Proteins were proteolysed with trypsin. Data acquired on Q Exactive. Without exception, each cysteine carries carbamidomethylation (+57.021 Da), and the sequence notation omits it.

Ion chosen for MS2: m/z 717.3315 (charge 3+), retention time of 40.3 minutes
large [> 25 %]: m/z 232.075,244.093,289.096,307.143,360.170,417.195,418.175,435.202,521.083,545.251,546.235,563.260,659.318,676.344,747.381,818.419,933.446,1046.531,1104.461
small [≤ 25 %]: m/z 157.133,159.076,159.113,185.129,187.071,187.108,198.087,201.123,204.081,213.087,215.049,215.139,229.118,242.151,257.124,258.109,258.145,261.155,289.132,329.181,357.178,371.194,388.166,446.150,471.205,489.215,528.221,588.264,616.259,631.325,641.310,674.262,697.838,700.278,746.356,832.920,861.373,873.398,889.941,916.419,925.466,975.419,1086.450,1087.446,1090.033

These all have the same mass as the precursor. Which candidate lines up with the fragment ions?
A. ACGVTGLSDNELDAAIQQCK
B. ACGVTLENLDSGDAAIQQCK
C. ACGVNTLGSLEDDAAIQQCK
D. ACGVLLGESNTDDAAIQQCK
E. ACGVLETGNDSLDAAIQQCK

ACGVTGLSDNELDAAIQQCK, choice A. b and y ions matched in the spectrum: 18 for A, 11 for B, 10 for C, 10 for D and 12 for E.

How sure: confident
Marked peaks:
157.133 AI-CO internal
159.076 TG internal
185.129 AI internal
187.071 DA internal
201.123 VT internal
204.081 a2
229.118 LD internal
232.075 b2
242.151 IQ internal
244.093 NE internal
257.124 QQ internal
258.109 DAA internal
258.145 GVT internal
289.096 b3
289.132 y2-H2O
307.143 y2
357.178 NEL internal
360.170 a4
371.194 LDAA internal
388.166 b4
418.175 y3-NH3
435.202 y3
446.150 SDNE internal
471.205 b5-H2O
489.215 b5
528.221 b6-H2O
545.251 y4-H2O
546.235 b6
563.260 y4
631.325 a7
641.310 b7-H2O
659.318 b7
676.344 y5
746.356 b8
747.381 y6
818.419 y7
861.373 b9
873.398 y16-NH3++
916.419 y8-NH3
933.446 y8
975.419 b10
1046.531 y9
1086.450 b11-H2O
1087.446 b11-H2O isotope
1104.461 b11